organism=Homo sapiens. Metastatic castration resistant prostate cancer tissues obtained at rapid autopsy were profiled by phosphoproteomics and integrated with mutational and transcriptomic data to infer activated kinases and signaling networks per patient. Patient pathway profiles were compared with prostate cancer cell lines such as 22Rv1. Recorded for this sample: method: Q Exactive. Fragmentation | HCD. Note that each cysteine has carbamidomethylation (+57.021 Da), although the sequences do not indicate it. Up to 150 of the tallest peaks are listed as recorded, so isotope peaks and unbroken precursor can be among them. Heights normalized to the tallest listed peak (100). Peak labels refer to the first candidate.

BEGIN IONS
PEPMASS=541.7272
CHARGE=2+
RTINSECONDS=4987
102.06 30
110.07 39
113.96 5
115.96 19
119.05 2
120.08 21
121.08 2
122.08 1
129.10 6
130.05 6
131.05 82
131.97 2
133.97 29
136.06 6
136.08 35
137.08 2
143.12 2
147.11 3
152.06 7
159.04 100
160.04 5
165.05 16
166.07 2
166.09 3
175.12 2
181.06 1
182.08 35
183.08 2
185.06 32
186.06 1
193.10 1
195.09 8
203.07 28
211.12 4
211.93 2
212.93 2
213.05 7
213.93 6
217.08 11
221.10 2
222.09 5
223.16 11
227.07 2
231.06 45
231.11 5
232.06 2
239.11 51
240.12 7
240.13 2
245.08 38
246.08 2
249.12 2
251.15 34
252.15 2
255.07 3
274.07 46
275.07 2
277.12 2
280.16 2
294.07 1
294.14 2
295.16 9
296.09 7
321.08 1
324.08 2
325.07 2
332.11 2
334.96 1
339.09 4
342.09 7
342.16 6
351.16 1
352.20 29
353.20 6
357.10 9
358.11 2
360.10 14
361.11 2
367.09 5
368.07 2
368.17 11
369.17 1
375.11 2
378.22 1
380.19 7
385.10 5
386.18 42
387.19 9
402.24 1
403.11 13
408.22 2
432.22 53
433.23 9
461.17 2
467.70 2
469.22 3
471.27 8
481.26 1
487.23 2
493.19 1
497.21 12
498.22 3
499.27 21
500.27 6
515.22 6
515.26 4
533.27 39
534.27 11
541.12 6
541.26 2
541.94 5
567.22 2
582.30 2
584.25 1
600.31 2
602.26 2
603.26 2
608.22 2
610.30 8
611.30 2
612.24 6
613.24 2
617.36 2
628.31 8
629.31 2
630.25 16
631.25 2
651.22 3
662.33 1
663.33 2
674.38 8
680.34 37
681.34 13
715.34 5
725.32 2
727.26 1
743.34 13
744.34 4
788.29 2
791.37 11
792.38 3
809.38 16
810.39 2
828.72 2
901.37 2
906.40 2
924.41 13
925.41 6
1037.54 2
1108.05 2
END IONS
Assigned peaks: y1 +Y at 182.08 | y2 +L at 295.16 | y3 +H at 432.22 | y4 +T at 533.27 | y5 +F at 680.34 | y6 +E at 809.38 | y7 +D at 924.41 | b1 +[Carbamyl]-D at 159.04 | b2 +D at 274.07 | b3 +E at 403.11 | b5 +FT at 651.22 | b6 +H at 788.29 | b7 +L at 901.37 | y4-H2O at 515.26 | y5-H2O at 662.33 | y6-H2O at 791.37 | y7-H2O at 906.40 | b3-H2O at 385.10 | a1 at 131.05 | a3 at 375.11 | internal TH-CO at 211.12 | internal DE-CO at 217.08 | internal TH-H2O at 221.10 | internal HL-CO at 223.16 | internal DE-H2O at 227.07 | internal FT-H2O at 231.11 | internal TH at 239.11 | internal DE at 245.08 | internal FT at 249.12 | internal HL at 251.15 | internal EF at 277.12 | internal THL at 352.20 | internal FTH-H2O at 368.17 | internal FTH at 386.18 | internal DEFT at 493.19 | internal FTHL at 499.27 | internal EFTH at 515.22 | immonium E at 102.06 | immonium H at 110.07 | immonium F at 120.08 | immonium Y at 136.08 | immonium F+i at 121.08 | immonium Y+i at 137.08 | b1+i at 160.04 | y1+i at 183.08 | internal TH+i at 240.12 | internal DE+i at 246.08 | internal HL+i at 252.15 | b2+i at 275.07 | internal THL+i at 353.20 | internal FTH-H2O+i at 369.17 | internal FTH+i at 387.19 | y3+i at 433.23 | internal FTHL+i at 500.27 | y4+i at 534.27 | y5+i at 681.34 | y6-H2O+i at 792.38 | y6+i at 810.39 | y7+i at 925.41
Ranking:
1. [Carbamyl]-DDEFTHLY: 99%
Mods: carbamylation on the N-terminus; Formula: C48H63N11O18; Cleavages seen: 7 of 7; Residues whose order the peaks leave open: none